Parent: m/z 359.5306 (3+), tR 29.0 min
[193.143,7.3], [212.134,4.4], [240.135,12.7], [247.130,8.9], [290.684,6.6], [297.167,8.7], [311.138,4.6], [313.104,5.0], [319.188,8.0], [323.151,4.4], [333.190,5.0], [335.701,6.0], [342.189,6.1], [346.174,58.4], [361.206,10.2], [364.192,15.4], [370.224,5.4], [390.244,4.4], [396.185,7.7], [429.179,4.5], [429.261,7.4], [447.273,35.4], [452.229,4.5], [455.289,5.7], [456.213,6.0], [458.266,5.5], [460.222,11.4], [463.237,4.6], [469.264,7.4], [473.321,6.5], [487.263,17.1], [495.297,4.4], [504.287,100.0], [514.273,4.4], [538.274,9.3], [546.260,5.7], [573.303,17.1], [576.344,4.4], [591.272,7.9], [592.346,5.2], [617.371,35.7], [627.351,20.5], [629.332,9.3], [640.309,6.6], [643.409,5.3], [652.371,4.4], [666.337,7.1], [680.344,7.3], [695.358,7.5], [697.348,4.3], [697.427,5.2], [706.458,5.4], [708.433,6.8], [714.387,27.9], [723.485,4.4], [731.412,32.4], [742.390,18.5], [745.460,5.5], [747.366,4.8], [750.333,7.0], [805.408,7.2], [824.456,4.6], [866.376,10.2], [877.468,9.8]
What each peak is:
390.244 y3 +SKR
447.273 y4 +G
504.287 y5 +G
617.371 y6 +L
731.412 y7 +N
346.174 b3 +S[-18.0106]LY
460.222 b4 +N
573.303 b5 +L
429.261 y4-H2O
487.263 y5-NH3
714.387 y7-NH3
Possible sequences:
#1 S[-18.0106]LYNLGGSKR (fairly confident, 85%)
#2 none of these (doubtful, 15%)
Molecular formula: C47H77N15O14 | Calculated monoisotopic mass: 1075.5774 Da | Precursor error: -6.9 ppm | Explained intensity: 48% | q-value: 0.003 | Taxon: Homo sapiens | Observed mass: 1075.570 Da | Residues whose order the peaks leave open: S1-Y3, S8-R10

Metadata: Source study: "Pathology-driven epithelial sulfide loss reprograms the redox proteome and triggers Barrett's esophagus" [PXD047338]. Taxon: Homo sapiens. Sample details: material: esophageal biopsy. The digestion used trypsin. The mass spectrometer was timsTOF Pro 2.